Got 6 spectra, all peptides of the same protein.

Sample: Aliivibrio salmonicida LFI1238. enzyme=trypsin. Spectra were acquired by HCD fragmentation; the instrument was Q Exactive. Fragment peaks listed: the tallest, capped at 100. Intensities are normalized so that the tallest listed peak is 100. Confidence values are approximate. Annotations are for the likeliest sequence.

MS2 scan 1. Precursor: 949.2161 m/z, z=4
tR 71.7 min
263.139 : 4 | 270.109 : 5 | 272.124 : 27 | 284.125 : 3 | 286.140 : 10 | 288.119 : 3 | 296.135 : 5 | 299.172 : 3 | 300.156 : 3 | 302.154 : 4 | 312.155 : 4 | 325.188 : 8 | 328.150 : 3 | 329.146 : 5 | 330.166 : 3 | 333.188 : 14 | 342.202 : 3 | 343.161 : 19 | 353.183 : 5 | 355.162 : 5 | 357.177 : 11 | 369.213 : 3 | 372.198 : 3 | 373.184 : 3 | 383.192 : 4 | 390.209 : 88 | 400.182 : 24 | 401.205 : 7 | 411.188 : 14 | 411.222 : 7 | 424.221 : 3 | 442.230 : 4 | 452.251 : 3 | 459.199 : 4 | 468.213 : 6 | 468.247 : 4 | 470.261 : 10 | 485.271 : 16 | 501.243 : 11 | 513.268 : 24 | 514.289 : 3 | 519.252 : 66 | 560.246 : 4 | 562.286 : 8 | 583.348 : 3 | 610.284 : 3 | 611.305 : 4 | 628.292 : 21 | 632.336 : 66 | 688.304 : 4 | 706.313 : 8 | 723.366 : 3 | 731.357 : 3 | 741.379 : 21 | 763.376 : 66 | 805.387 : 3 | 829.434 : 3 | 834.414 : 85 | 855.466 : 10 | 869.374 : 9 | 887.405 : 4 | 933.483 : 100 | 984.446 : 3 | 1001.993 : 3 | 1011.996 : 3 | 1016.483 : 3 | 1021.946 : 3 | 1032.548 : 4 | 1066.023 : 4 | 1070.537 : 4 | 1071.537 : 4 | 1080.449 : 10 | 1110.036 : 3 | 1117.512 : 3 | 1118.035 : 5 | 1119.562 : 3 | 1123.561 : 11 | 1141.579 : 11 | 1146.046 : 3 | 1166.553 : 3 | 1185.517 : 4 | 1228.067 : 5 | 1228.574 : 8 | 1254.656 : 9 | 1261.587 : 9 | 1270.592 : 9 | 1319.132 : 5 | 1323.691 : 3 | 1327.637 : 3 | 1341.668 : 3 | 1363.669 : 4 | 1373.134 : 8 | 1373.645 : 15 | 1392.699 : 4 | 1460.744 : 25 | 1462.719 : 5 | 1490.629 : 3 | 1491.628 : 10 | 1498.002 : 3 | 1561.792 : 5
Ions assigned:
y3: 333.188
y4: 390.209
y5: 519.252
y6: 632.336
y7: 763.376
y8: 834.414
y9: 933.483
y10: 1032.548
y14: 1460.744
y15: 1561.792
y21++: 1118.035
y24++: 1270.592
b3: 272.124
b4: 343.161
b5: 400.182
b6: 513.268
b7: 628.292
b8: 741.379
b11: 1070.537
b12: 1141.579
b13: 1254.656
y4-H2O: 372.198
y4-NH3: 373.184
y5-H2O: 501.243
y24-H2O++: 1261.587
b7-H2O: 610.284
b8-H2O: 723.366
b12-H2O: 1123.561
b14-H2O: 1323.691
b27-NH3++: 1373.134
a6: 485.271
internal DTA-H2O: 270.109
internal GID: 286.140
internal DTA: 288.119
internal GHT: 296.135
internal TPT: 300.156
internal VAM: 302.154
internal LDT-H2O: 312.155
internal PTE: 328.150
internal AEAG: 329.146
internal LDT: 330.166
internal IDI: 342.202
internal AGID: 357.177
internal LDTA: 401.205
internal TYGH: 459.199
b11 M+1: 1071.537
b27-NH3++ M+1: 1373.645
Ranking:
- AAEAGIDILDTAISSMSQTYGHTPTETVVAMLEGTGR (prob. 99%)

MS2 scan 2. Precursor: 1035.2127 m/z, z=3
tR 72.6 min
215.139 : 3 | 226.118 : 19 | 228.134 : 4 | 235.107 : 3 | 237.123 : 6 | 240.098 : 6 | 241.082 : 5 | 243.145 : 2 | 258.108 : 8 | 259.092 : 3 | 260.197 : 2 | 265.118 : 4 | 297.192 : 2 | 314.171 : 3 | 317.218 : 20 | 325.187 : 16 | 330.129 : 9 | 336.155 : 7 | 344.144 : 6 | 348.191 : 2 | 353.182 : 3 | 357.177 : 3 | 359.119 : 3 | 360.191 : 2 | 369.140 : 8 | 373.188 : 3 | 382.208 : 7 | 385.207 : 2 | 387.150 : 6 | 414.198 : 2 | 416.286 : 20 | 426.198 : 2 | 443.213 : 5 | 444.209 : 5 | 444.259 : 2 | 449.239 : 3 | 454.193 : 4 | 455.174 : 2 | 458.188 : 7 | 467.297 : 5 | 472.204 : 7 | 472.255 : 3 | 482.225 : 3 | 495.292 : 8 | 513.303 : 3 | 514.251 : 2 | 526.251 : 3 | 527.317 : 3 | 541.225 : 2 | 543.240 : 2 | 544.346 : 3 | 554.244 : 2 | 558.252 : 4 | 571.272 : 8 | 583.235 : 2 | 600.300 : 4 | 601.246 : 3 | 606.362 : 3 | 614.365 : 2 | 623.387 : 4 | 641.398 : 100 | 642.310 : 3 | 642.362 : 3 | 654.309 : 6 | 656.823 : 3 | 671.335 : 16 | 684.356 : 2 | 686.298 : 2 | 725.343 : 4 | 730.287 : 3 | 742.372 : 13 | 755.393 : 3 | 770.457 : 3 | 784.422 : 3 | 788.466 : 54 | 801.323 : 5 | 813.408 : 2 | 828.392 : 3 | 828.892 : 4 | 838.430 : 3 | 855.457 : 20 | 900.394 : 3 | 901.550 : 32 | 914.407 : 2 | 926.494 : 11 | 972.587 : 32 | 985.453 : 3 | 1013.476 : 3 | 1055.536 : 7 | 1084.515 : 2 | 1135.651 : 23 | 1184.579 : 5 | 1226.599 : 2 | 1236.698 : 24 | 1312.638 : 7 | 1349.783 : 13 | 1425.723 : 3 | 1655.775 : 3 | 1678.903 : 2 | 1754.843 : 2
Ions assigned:
y2: 260.197
y3: 317.218
y4: 416.286
y5: 544.346
y6: 641.398
y7: 788.466
y8: 901.550
y9: 972.587
y10: 1135.651
y11: 1236.698
y12: 1349.783
y15: 1678.903
b4: 444.209
b5: 558.252
b6: 671.335
b7: 742.372
b8: 855.457
b9: 926.494
b10: 1055.536
b11: 1184.579
b12: 1312.638
b12++: 656.823
b13: 1425.723
b15: 1655.775
b15++: 828.392
b16: 1754.843
y5-NH3: 527.317
b4-H2O: 426.198
b5-NH3: 541.225
b6-NH3: 654.309
b7-NH3: 725.343
b8-NH3: 838.430
internal LT: 215.139
internal PQ: 226.118
internal NI: 228.134
internal YA: 235.107
internal TY-CO: 237.123
internal EQ-H2O: 240.098
internal EE-H2O: 241.082
internal EQ: 258.108
internal EE: 259.092
internal TY: 265.118
internal LAE: 314.171
internal PQV: 325.187
internal AEE: 330.129
internal TYA: 336.155
internal IDD: 344.144
internal YAL: 348.191
internal QID: 357.177
internal EDN: 359.119
internal EEQ-H2O: 369.140
internal FPQ: 373.188
internal PQVG: 382.208
internal ALAE: 385.207
internal EEQ: 387.150
internal DNIA: 414.198
internal LAEE: 443.213
internal LTYA: 449.239
internal AEEQ: 458.188
internal EDNI: 472.204
internal FPQV: 472.255
internal PQVGL: 495.292
b15++ M+1: 828.892
Ranking:
- AKEDNIALAEEQIDDVLTYALFPQVGLK (prob. 99%)

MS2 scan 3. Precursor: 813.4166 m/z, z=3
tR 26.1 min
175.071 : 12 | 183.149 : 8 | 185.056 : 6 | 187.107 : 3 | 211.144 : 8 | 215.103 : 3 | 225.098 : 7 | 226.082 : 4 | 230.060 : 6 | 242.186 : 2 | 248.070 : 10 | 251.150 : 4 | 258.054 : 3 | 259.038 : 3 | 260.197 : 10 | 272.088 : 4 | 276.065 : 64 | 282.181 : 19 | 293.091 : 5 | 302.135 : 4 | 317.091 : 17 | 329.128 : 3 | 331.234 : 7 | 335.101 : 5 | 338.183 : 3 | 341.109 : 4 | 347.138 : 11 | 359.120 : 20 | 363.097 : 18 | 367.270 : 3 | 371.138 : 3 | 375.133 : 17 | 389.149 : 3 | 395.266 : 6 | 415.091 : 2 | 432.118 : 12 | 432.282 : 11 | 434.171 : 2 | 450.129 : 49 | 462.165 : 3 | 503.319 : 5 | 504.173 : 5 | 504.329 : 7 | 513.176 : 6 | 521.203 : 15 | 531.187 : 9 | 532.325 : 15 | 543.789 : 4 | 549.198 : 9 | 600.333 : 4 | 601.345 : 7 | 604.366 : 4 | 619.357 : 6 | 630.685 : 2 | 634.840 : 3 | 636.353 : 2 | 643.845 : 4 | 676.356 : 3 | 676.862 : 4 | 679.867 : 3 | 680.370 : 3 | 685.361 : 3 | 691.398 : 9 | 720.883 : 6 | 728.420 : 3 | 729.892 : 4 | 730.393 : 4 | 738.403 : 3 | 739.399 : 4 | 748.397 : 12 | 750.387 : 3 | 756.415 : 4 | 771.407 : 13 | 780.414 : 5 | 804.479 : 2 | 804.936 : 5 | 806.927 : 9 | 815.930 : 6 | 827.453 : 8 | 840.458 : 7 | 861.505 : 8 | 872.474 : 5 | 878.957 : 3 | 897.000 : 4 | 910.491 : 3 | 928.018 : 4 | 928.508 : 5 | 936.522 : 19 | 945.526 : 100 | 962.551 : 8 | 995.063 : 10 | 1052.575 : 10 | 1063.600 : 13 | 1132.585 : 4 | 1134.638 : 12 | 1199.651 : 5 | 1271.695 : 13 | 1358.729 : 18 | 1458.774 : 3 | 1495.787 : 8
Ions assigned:
y2: 260.197
y3: 331.234
y4: 432.282
y5: 503.319
y6: 604.366
y7: 691.398
y8: 804.479
y9: 861.505
y10: 962.551
y11: 1063.600
y12: 1134.638
y13: 1271.695
y13++: 636.353
y14: 1358.729
y14++: 679.867
y15: 1495.787
y15++: 748.397
y16++: 804.936
y17++: 840.458
y18++: 897.000
y19++: 945.526
y20++: 995.063
y21++: 1052.575
y22++: 1132.585
b2: 175.071
b3: 335.101
b4: 450.129
b5: 549.198
y2-H2O: 242.186
y19-H2O++: 936.522
b3-H2O: 317.091
b4-H2O: 432.118
b5-H2O: 531.187
a5: 521.203
internal PL-CO: 183.149
internal DV-CO: 187.107
internal PL: 211.144
internal DV: 215.103
internal HS: 225.098
internal SC[Carbamidomethyl]-H2O: 230.060
internal SC[Carbamidomethyl]: 248.070
internal LH: 251.150
internal C[Carbamidomethyl]D: 276.065
internal PLA: 282.181
internal LHS: 338.183
internal SC[Carbamidomethyl]D: 363.097
internal C[Carbamidomethyl]DV: 375.133
internal PLAL: 395.266
internal SC[Carbamidomethyl]DV: 462.165
internal PLALH: 532.325
internal PLALHS: 619.357
y14++ M+1: 680.370
Ranking:
- SSC[Carbamidomethyl]DVPLALHSHATTGLSTATALK (prob. 99%)

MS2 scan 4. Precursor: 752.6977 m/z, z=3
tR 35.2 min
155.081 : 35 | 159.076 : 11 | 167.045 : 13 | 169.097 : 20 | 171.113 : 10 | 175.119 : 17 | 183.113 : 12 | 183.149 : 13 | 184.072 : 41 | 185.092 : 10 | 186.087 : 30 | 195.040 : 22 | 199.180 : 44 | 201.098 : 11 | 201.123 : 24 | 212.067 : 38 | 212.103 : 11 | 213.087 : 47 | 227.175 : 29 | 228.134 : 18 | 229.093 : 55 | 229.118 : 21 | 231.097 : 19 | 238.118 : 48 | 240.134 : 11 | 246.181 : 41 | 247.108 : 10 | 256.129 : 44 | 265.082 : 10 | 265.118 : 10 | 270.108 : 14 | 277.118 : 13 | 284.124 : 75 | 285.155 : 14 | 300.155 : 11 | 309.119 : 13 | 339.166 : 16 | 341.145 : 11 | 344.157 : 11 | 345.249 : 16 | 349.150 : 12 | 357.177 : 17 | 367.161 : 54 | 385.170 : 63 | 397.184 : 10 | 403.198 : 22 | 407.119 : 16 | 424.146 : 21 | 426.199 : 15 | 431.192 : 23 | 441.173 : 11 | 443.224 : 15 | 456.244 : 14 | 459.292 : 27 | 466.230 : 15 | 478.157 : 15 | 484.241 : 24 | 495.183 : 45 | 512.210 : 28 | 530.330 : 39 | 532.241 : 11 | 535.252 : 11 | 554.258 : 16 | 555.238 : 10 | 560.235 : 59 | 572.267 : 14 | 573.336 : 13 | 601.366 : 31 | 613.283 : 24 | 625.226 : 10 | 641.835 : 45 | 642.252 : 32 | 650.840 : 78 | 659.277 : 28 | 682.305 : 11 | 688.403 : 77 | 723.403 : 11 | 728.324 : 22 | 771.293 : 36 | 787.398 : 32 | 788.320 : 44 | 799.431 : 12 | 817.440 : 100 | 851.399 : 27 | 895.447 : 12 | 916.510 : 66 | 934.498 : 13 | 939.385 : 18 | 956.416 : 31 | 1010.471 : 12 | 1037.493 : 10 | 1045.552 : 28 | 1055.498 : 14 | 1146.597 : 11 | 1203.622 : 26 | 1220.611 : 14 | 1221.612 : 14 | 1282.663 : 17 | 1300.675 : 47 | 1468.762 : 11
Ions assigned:
y2: 246.181
y3: 345.249
y4: 459.292
y5: 530.330
y6: 601.366
y7: 688.403
y8: 817.440
y9: 916.510
y10: 1045.552
y11: 1146.597
y12: 1203.622
y13: 1300.675
y13++: 650.840
y15: 1468.762
b2: 229.093
b4: 441.173
b5: 512.210
b6: 659.277
b7: 788.320
b9: 956.416
y8-H2O: 799.431
y13-H2O: 1282.663
y13-H2O++: 641.835
b2-NH3: 212.067
b3-NH3: 309.119
b4-NH3: 424.146
b5-NH3: 495.183
b6-NH3: 642.252
b7-NH3: 771.293
b9-NH3: 939.385
a2: 201.098
internal PG: 155.081
internal GT: 159.076
internal PA: 169.097
internal PD-CO: 185.092
internal AN: 186.087
internal EV-CO: 201.123
internal NP: 212.103
internal PD: 213.087
internal EV: 229.118
internal TE: 231.097
internal PGT-H2O: 238.118
internal PGT: 256.129
internal FE: 277.118
internal PDA: 284.124
internal ANV: 285.155
internal SAAN: 344.157
internal PGTE: 385.170
internal PDAF: 431.192
internal PGTEV: 484.241
internal PDAFE: 560.235
internal PGTEVE: 613.283
Ranking:
- NNPDAFEPAPGTEVESAANVVK (prob. 99%)

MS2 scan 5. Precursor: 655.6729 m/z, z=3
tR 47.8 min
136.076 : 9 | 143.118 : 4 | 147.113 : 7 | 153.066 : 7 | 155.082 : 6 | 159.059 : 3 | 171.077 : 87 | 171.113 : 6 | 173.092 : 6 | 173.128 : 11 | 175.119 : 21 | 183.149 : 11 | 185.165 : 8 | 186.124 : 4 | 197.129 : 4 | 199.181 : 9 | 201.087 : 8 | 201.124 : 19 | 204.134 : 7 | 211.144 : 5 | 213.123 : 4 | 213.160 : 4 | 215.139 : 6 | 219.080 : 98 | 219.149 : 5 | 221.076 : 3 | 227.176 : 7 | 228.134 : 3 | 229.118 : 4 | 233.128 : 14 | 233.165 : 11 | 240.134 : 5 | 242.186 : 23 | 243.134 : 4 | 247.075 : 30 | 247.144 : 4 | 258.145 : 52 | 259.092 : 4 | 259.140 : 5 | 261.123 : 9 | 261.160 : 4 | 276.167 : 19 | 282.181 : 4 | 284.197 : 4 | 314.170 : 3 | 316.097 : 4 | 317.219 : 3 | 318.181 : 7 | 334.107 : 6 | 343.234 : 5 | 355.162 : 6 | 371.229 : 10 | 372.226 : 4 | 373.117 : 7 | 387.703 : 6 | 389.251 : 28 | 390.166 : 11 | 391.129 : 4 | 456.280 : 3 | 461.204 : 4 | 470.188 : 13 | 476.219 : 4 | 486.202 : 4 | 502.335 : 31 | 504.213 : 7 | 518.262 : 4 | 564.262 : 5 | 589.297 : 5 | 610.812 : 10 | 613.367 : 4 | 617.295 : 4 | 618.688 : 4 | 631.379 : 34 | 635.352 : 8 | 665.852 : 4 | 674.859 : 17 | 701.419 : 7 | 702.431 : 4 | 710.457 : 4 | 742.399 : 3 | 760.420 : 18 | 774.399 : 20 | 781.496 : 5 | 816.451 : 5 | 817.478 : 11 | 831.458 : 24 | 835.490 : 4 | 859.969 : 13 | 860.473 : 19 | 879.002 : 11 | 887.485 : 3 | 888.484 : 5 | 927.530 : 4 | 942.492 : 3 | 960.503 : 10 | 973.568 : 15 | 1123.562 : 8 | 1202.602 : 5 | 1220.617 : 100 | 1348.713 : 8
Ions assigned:
y1: 175.119
y2: 276.167
y3: 389.251
y4: 502.335
y5: 631.379
y6: 760.420
y7: 831.458
y8: 960.503
y9: 1123.562
y10: 1220.617
y10++: 610.812
y11: 1348.713
y11++: 674.859
y14++: 816.451
y15++: 859.969
b2: 247.075
b3: 334.107
b4: 391.129
b5: 504.213
b6: 617.295
y2-NH3: 259.140
y3-NH3: 372.226
y3-H2O++: 186.124
y5-H2O: 613.367
y8-H2O: 942.492
y10-H2O: 1202.602
y11-H2O++: 665.852
b3-H2O: 316.097
b4-H2O: 373.117
b5-H2O: 486.202
a2: 219.080
a5: 476.219
a6: 589.297
internal GL-CO: 143.118
internal GL: 171.113
internal EA-CO: 173.092
internal IT-H2O: 197.129
internal LL-CO: 199.181
internal EA: 201.087
internal IT: 215.139
internal LL: 227.176
internal PY-CO: 233.128
internal SGL-H2O: 240.134
internal LK: 242.186
internal EL: 243.134
internal SGL: 258.145
internal EE: 259.092
internal PY: 261.123
internal GLL: 284.197
internal SGLL: 371.229
internal PYE: 390.166
internal PYEA: 461.204
internal KPYE: 518.262
immonium Y: 136.076
y15++ M+1: 860.473
Ranking:
- DMSGLLKPYEAEELITR (prob. 99%)

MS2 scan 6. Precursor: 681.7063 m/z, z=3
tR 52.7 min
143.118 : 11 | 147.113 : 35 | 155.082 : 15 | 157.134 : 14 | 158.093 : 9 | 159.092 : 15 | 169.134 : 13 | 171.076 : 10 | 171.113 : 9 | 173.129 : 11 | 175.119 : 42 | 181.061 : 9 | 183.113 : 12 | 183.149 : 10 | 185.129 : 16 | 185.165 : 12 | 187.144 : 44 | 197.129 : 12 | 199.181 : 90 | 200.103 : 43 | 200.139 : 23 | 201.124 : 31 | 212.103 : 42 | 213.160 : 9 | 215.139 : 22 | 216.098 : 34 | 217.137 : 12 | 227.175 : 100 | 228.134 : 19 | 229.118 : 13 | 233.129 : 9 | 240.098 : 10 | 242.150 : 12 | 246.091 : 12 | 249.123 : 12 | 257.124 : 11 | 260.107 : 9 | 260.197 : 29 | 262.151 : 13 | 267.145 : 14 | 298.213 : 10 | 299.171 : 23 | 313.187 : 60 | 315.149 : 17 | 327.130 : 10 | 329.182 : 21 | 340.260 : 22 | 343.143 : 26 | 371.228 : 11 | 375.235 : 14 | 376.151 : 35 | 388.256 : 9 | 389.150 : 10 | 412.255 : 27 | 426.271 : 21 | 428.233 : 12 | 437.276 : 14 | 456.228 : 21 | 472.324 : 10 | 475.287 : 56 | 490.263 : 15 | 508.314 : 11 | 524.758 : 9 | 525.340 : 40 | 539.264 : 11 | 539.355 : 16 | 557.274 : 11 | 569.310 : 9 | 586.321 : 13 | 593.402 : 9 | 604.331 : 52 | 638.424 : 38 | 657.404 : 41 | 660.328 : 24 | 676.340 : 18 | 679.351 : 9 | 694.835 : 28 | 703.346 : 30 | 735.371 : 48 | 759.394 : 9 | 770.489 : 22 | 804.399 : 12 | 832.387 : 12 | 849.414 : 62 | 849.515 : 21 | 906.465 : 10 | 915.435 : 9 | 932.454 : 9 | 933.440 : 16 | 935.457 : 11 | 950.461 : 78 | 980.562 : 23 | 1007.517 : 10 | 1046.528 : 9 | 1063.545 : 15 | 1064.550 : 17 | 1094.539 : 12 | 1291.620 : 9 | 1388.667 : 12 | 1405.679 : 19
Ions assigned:
y1: 147.113
y2: 260.197
y3: 388.256
y4: 475.287
y5: 604.331
y6: 735.371
y7: 849.414
y8: 950.461
y9: 1063.545
y13: 1405.679
y13++: 703.346
b2: 227.175
b3: 340.260
b5: 539.355
b6: 638.424
b9: 849.515
b10: 980.562
y3-NH3: 371.228
y5-H2O: 586.321
y7-NH3: 832.387
y8-H2O: 932.454
y8-NH3: 933.440
y9-NH3: 1046.528
y13-NH3: 1388.667
y13-NH3++: 694.835
a2: 199.181
internal PG: 155.082
internal IA-CO: 157.134
internal VP-CO: 169.134
internal IA: 185.129
internal LT-CO: 187.144
internal VP: 197.129
internal AQ: 200.103
internal QV-CO: 200.139
internal PGG: 212.103
internal LT: 215.139
internal TN: 216.098
internal QV: 228.134
internal QL: 242.150
internal NM: 246.091
internal LIA: 298.213
internal AQV: 299.171
internal IAQ: 313.187
internal LTN: 329.182
internal PGGM: 343.143
internal IAQV: 412.255
internal LIAQ: 426.271
internal PGGML: 456.228
internal PGGMLT: 557.274
y9 M+1: 1064.550
Ranking:
- ILIAQVPGGMLTNMESQLK (prob. 99%)

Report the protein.
Oxaloacetate decarboxylase 2, subunit alpha (VSAL_I0639, B6EGA9).

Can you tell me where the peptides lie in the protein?
DMSGLLKPYEAEELITR (176-192), SSCDVPLALHSHATTGLSTATALK (195-218), AAEAGIDILDTAISSMSQTYGHTPTETVVAMLEGTGR (219-255), ILIAQVPGGMLTNMESQLK (292-310), AKEDNIALAEEQIDDVLTYALFPQVGLK (419-446), NNPDAFEPAPGTEVESAANVVK (452-473).

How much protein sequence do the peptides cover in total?
25%, that is 147 of 595 residues.